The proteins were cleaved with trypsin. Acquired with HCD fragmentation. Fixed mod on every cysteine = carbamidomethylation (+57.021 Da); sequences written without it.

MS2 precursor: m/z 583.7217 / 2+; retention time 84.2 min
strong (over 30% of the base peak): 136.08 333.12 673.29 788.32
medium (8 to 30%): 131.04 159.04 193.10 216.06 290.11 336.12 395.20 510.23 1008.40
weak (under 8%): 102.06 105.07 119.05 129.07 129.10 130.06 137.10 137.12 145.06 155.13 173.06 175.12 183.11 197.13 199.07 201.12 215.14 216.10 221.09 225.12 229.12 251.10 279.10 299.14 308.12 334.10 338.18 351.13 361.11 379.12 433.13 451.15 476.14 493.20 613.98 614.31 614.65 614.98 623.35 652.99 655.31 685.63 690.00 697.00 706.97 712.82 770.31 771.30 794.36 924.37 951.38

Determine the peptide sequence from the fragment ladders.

The precursor, m/z 583.7217 with charge state 2+, has neutral mass 1165.429 Da.

From the C-terminus, the y series, with water plus one proton (19.018) as its origin:
y1 175.12: +156.10 = R
y2 338.18: +163.06 = Y
y3 395.20: +57.02 = G
y4 510.23: +115.03 = D
y5 673.29: +163.06 = Y
y6 788.32: +115.03 = D
y7 951.38: +163.06 = Y
y8 1008.40: +57.02 = G
Subtracting the last y ion from MH+: 158.04 = D with the terminal +43.01

b ladder (N-terminus first), start = proton (1.007):
b1 159.04: +158.03 = D with the terminal +43.01
b2 216.06: +57.02 = G
b3 379.12: +163.06 = Y

We match the spectrum to [+43.0058]-DGYDYDGYR, calculated mass 1165.431 Da.

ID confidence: 99%
Peaks accounted for: imm Y 136.08 | y6 788.32 | y5 673.29 | y3 395.20 | y4 510.23 | b1 159.04 | a1 131.04 | y8 1008.40 | int(GY-CO) 193.10 | int(GYD) 336.12 | b2 216.06 | int(DG) 173.06 | y1 175.12 | y7 951.38 | b3-H2O 361.11 | a3 351.13 | int(DYDG) 451.15 | int(YD) 279.10 | int(GY) 221.09 | int(YD-CO) 251.10 | y6-H2O 770.31 | b3 379.12 | int(DG-CO) 145.06 | y2 338.18 | b4-H2O 476.14 | y4-NH3 493.20